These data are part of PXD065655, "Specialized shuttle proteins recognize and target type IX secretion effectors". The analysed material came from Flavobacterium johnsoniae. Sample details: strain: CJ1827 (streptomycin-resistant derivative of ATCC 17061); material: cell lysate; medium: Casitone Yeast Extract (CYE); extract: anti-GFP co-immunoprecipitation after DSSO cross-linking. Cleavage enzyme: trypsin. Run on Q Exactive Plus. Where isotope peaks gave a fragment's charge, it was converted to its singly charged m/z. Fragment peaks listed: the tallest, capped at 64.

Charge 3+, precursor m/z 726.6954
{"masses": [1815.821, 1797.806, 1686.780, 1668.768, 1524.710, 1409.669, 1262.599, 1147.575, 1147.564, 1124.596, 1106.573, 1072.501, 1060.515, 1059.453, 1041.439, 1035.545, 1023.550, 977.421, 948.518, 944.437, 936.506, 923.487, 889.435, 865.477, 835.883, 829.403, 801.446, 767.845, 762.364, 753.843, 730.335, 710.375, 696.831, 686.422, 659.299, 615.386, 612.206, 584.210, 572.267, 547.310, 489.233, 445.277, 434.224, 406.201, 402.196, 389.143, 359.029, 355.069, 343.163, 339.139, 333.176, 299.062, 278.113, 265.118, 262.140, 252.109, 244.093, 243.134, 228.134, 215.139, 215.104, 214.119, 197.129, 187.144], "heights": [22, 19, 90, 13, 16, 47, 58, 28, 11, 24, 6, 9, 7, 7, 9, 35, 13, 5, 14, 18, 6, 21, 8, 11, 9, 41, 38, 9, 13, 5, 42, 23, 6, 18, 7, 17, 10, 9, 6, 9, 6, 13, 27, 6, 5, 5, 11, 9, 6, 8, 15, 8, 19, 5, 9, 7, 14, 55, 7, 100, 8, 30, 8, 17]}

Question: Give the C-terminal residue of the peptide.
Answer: K, that is, lysine.

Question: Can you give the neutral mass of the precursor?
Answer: From (m/z − 1.00728) × 3 we get 2177.064 Da.

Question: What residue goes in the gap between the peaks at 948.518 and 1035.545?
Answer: The peaks are 87.027 apart, matching serine (S) with residue mass 87.032.

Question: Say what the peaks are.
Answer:
228.134: internal-GAV
244.093: internal-DAG
343.163: internal-VDQ
402.196: b4
406.201: b9-H2O 2+
445.277: y4
572.267: b12 2+
615.386: y6
659.299: b7
686.422: y7
730.335: b8
801.446: y8
829.403: b9
944.437: b10
948.518: y9
1035.545: y10
1072.501: b11
1106.573: y11

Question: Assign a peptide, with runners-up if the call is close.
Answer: KGTN(+0.98)AEGAVDQASFDAGIANIK
Assignment confidence: 0.95
Other contenders: none